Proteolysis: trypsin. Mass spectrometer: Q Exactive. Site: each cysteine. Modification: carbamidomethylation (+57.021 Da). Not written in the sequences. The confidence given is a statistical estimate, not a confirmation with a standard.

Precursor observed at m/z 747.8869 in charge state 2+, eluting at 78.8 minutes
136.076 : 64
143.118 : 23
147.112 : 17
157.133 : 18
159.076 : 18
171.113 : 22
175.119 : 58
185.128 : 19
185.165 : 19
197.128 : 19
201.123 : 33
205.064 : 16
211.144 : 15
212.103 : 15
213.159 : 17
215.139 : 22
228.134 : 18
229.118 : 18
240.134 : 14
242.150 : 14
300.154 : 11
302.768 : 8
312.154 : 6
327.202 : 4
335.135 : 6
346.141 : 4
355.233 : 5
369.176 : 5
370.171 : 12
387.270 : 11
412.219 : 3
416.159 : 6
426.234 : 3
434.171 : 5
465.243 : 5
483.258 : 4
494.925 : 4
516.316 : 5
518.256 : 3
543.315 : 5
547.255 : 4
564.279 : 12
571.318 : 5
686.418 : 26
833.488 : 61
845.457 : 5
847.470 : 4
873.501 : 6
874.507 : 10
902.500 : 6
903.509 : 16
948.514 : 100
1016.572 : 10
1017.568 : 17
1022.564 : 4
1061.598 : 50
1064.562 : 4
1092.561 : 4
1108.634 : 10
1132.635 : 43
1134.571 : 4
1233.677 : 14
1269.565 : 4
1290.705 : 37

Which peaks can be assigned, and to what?
y1 +R 175.119
y3 +IV 387.270
y4 +E 516.316
y6 +GL 686.418
y7 +F 833.488
y8 +D 948.514
y9 +I 1061.598
y10 +A 1132.635
y11 +T 1233.677
y12 +G 1290.705
b2 +GM(ox) 205.064
b5 +GTA 434.171
b6 +I 547.255
b5-CH4SO 370.171
b5-H2O 416.159
b6-CH4SO 483.258
GL-CO internal 143.118
AI-CO internal 157.133
GT internal 159.076
GL internal 171.113
AI internal 185.128
IV-CO internal 185.165
ID-CO internal 201.123
IV internal 213.159
ID internal 229.118
AID internal 300.154

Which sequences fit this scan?
GM(ox)GTAIDFGLEIVR
ID confidence: confident, 99%

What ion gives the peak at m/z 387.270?
The signal at m/z 387.270 is annotated y3: the last 3 residues (IVR), charge 1+.

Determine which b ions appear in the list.
b2, b5 and b6.